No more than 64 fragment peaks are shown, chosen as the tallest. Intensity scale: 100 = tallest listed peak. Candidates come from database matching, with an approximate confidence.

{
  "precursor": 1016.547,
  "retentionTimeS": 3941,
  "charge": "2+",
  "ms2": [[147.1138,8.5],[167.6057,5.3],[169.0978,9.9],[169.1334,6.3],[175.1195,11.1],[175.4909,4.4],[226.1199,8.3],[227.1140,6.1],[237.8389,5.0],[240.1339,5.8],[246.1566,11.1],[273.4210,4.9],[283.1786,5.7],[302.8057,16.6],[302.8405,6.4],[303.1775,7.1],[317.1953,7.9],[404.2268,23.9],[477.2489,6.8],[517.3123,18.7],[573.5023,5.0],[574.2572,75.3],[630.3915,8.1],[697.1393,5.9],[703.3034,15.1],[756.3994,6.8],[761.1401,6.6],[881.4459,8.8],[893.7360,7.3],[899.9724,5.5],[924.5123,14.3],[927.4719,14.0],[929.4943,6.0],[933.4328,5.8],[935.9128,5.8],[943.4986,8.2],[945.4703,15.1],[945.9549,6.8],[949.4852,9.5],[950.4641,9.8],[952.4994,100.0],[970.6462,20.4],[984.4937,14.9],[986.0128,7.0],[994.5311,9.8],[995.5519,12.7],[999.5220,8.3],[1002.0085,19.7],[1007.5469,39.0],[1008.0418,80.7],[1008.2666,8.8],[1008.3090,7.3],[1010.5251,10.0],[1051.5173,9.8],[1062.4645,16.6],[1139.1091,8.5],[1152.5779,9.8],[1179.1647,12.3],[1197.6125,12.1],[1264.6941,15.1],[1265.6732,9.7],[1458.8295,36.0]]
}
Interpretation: SRNTDEMVELRILLQSK
Assignment confidence: 90%
Matched intensity: 35%; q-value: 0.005; Protein's organism: Mus musculus
Fragment matches: y1+ (147.1138), b2-NH3+ (227.1140), b5+ (574.2572), b6+ (703.3034), b15++ (899.9724), b16++ (943.4986), y8+ (970.6462), parent-H2O++ (1007.5469), parent-NH3++ (1008.0418), b9+ (1062.4645), y12+ (1458.8295)

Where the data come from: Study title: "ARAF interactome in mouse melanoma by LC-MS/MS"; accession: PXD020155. The material is from Mus musculus. Recorded for this sample: strain: NRAS-mutated mouse melanoma cells; material: cultured melanoma cells; medium: HAM F-12 with 10% fetal bovine serum; extract: anti-ARAF immunoprecipitation, on-bead tryptic digest. Digested with trypsin. Run on Q Exactive HF-X, fragmented with HCD.